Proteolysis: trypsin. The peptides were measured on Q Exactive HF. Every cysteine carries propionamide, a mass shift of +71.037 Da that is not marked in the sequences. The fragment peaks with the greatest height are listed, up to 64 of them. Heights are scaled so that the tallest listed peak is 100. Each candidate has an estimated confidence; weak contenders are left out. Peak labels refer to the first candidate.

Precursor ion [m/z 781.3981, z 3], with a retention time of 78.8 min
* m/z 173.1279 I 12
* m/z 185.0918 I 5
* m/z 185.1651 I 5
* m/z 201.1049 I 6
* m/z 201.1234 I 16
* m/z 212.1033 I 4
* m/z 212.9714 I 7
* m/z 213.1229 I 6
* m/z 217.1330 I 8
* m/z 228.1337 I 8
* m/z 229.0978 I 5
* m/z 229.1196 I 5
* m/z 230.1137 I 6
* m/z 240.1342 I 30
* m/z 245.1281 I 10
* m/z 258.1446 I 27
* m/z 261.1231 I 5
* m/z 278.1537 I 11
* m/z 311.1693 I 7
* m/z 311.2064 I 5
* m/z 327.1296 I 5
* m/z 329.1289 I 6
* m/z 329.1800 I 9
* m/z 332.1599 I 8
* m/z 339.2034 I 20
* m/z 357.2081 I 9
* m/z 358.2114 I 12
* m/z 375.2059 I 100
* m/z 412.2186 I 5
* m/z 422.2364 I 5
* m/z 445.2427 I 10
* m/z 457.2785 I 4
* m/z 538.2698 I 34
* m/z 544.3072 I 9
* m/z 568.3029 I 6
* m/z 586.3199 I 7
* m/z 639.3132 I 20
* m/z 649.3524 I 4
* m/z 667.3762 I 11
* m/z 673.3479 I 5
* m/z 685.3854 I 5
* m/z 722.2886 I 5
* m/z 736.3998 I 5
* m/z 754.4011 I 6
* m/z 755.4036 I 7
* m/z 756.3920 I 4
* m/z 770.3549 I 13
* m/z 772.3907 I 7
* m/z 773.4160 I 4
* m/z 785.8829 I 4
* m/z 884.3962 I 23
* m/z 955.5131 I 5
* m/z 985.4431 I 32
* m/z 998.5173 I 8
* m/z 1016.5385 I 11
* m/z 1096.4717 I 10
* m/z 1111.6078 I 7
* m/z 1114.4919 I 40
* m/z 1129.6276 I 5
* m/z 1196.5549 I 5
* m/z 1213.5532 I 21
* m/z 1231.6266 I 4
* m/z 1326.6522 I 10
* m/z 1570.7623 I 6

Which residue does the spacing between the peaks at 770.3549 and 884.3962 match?
Observed 114.0413, residue mass 114.0429, matched to asparagine (N).

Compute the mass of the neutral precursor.
Subtract 1.00728 from the m/z and multiply the result by 3: 2341.172 Da.

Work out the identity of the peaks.
278.1537 = y2, 375.2059 = y3, 538.2698 = y4, 639.3132 = y5, 770.3549 = y6, 884.3962 = y7, 985.4431 = y8, 1114.4919 = y9, 1213.5532 = y10, 1326.6522 = y11, 1570.7623 = y13, 785.8829 = y13++, 258.1446 = b3, 357.2081 = b4, 586.3199 = b6, 685.3854 = b7, 1016.5385 = b10, 1129.6276 = b11, 261.1231 = y2-NH3, 1096.4717 = y9-H2O, 240.1342 = b3-H2O, 339.2034 = b4-H2O, 568.3029 = b6-H2O, 667.3762 = b7-H2O, 754.4011 = b8-H2O, 755.4036 = b8-NH3, 998.5173 = b10-H2O, 1111.6078 = b11-H2O, 173.1279 = internal VT-CO, 185.0918 = internal SP, 201.1049 = internal PM-CO, 201.1234 = internal VT, 212.1033 = internal QT-H2O, 217.1330 = internal PF-CO, 228.1337 = internal VQ, 229.0978 = internal PM, 229.1196 = internal VE, 230.1137 = internal QT, 245.1281 = internal PF, 311.1693 = internal TVQ-H2O, 329.1800 = internal TVQ, 332.1599 = internal SPF, 358.2114 = internal PFL, 445.2427 = internal SPFL, 457.2785 = internal PFLV

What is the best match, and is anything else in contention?
GVTVQTVSPFLVETNMTYPMK
Match confidence: almost certain

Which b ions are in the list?
b3, b4, b6, b7, b10 and b11.